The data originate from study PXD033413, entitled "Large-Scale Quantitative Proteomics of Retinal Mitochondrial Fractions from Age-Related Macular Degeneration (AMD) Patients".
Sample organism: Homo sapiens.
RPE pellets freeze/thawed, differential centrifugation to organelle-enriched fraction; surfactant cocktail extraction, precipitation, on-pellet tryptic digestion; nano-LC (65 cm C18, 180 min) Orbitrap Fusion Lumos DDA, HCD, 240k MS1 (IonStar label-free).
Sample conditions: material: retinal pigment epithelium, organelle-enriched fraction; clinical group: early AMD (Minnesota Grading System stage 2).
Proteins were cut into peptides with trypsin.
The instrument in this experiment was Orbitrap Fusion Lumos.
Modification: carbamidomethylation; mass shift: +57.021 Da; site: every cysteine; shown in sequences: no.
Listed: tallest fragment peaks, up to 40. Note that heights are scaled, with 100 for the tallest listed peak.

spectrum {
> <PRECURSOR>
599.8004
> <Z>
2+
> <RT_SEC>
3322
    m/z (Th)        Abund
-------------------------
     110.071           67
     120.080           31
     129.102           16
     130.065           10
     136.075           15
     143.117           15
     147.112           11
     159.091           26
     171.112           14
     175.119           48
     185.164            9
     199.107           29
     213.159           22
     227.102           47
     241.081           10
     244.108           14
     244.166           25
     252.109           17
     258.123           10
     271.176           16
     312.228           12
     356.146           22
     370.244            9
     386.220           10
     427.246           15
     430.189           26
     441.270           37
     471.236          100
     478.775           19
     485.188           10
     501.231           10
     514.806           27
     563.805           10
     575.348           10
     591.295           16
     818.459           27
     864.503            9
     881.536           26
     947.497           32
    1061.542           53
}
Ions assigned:
110.071 H immonium
159.091 W immonium
175.119 y1+
252.109 b2+
271.176 y2-NH3+
356.146 b6++
575.348 y5+
591.295 parent-NH3++
818.459 y7+
947.497 y8+
1061.542 y9+
Proposed peptide: HNEGWSSLLR (confidence 0.99)
PTMs: none
Molecular formula: C52H79N17O16
Precursor mass error: -2.4 ppm
Intensity explained: 36%
Bond coverage: 6 of 9
From protein: Polypeptide N-acetylgalactosaminyltransferase 10 (GALNT10, Q86SR1)
Residues: 154-163
Protein's organism: Homo sapiens
Precursor neutral mass: 1197.586 Da
Order not shown by the fragments: G4-W5, S7-L9